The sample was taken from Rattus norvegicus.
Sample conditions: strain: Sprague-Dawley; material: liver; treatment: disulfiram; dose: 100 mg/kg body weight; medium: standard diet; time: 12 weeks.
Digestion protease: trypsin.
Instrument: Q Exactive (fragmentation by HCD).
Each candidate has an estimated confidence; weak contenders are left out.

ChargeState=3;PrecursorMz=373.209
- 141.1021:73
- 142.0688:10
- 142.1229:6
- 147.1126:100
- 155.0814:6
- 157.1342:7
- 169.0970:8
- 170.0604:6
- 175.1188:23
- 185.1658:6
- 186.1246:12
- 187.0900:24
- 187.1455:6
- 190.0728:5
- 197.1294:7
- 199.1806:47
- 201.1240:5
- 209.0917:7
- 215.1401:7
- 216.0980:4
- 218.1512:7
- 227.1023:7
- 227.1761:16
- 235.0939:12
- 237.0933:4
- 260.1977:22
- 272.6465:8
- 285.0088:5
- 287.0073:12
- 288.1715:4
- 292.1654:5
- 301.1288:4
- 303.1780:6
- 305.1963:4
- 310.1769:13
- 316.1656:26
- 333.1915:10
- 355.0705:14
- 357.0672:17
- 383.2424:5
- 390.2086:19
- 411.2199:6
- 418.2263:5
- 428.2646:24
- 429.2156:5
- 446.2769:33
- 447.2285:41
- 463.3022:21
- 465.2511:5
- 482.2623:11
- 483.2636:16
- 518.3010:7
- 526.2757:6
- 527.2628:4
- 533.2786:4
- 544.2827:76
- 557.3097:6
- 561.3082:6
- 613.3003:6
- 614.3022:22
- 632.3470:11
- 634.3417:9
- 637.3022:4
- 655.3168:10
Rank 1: K(+57.02)FLQPGSQR [0.45] or (+57.02)-KFLQPGSQR [0.45]
Neutral mass: 1116.605 Da
Ions assigned (best match):
175.1188 y1
303.1780 y2
390.2086 y3
447.2285 y4
544.2827 y5
272.6465 y5(2+)
333.1915 b2
446.2769 b3
429.2156 y4-H2O
526.2757 y5-H2O
527.2628 y5-NH3
655.3168 y6-NH3
316.1656 b2-NH3
428.2646 b3-H2O
557.3097 b4-NH3
305.1963 a2